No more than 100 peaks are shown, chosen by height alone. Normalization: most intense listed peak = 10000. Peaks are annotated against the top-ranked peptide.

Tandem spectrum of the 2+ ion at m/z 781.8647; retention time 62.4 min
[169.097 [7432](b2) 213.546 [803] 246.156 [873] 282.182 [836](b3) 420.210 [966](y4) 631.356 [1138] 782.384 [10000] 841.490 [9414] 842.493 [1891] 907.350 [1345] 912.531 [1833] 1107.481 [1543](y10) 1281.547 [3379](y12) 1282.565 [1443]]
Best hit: PAISSSLQEDDTGDK - fairly confident
PTMs: none | Theoretical neutral mass: 1561.7108 Da | Precursor error: +2.6 ppm | Matched intensity: 33% | Cleavages seen: 4 of 14 | Protein match: Type IV pilus biogenesis factor PilY1 (pilY1, Q9HVM8) | Protein positions: 499-513 | Species: Pseudomonas aeruginosa | Measured neutral mass: 1561.715 Da | Residues the ladder does not order: P1-A2, S6-D11, T12-K15

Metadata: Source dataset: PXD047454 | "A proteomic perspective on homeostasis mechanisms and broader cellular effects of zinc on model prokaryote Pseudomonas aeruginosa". Sample organism: Pseudomonas aeruginosa PAO1. The sample: material: cells; medium: M9 minimal medium; time: 16 h (mid-log phase). The peptides result from digestion with trypsin. Recorded on Q Exactive.